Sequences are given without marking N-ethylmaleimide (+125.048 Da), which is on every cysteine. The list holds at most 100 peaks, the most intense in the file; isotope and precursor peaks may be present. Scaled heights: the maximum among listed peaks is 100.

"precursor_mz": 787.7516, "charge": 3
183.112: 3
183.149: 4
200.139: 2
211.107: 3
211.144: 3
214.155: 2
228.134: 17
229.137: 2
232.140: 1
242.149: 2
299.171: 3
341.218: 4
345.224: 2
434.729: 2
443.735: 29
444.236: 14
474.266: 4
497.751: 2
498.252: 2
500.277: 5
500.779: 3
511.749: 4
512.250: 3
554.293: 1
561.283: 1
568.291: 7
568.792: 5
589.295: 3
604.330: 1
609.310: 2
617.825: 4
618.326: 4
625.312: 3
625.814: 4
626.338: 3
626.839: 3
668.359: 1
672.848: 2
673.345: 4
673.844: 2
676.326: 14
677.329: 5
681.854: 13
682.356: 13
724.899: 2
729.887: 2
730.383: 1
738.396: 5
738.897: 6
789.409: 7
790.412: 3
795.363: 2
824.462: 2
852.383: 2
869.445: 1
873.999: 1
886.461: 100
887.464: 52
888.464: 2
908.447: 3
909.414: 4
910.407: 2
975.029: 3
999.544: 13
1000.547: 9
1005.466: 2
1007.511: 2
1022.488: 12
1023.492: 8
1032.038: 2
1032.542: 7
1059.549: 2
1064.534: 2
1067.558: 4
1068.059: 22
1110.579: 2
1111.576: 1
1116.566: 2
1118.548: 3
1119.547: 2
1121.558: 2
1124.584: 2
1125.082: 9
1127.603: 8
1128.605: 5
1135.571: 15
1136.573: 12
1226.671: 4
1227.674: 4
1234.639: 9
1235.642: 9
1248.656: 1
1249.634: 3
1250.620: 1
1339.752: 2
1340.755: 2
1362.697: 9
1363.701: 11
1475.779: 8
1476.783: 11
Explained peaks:
232.140: y2 +GR
345.224: y3 +I
474.266: y4 +E
589.295: y5 +D
676.326: y6 +S
789.409: y7 +L
886.461: y8 +P
443.735: y8++
999.544: y9 +L
500.277: y9++
1127.603: y10 +Q
1226.671: y11 +V
1339.752: y12 +I
1032.038: y19++
1067.558: y20++ +A
1124.584: y21++ +N
228.134: b2 +LN
299.171: b3 +A
852.383: b8
1022.488: b10 +GI
511.749: b10++
1135.571: b11 +I
568.291: b11++
1234.639: b12 +V
617.825: b12++
1362.697: b13 +Q
681.854: b13++
1475.779: b14 +L
738.396: b14++
434.729: y8-H2O++
1110.579: y10-NH3
211.107: b2-NH3
1005.466: b10-NH3
1118.548: b11-NH3
609.310: b12-NH3++
672.848: b13-H2O++
673.345: b13-NH3++
729.887: b14-NH3++
200.139: a2
183.149: int. LP-CO
211.144: int. LP
214.155: int. QL-CO
242.149: int. QL
341.218: int. IVQ
229.137: b2 isotope
444.236: y8++ isotope
500.779: y9++ isotope
512.250: b10++ isotope
568.792: b11++ isotope
618.326: b12++ isotope
673.844: b13-NH3++ isotope
677.329: y6 isotope
682.356: b13++ isotope
730.383: b14-NH3++ isotope
738.897: b14++ isotope
790.412: y7 isotope
887.464: y8 isotope
888.464: y8 2nd isotope
1000.547: y9 isotope
1023.492: b10 isotope
1111.576: y10-NH3 isotope
1119.547: b11-NH3 isotope
1128.605: y10 isotope
1136.573: b11 isotope
1227.674: y11 isotope
1235.642: b12 isotope
1340.755: y12 isotope
1363.701: b13 isotope
1476.783: b14 isotope
Proposed peptide: LNADSDVHGIIVQLPLSDEIGR
Confidence in the match: 99%
Modifications: none; Formula: C102H169N29O35; Mass error: -0.3 ppm; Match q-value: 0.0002; Residues the ladder does not order: D4-H8, G9-I10, G21-R22

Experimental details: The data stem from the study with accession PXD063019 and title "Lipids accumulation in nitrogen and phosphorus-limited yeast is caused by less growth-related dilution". The study's record names Yarrowia lipolytica and Rhodotorula toruloides. Sample conditions: strain: IFO0880; material: cells; method: label-free data-dependent acquisition, Orbitrap Fusion Lumos. For digestion, trypsin was used. Peptide fragmentation: HCD.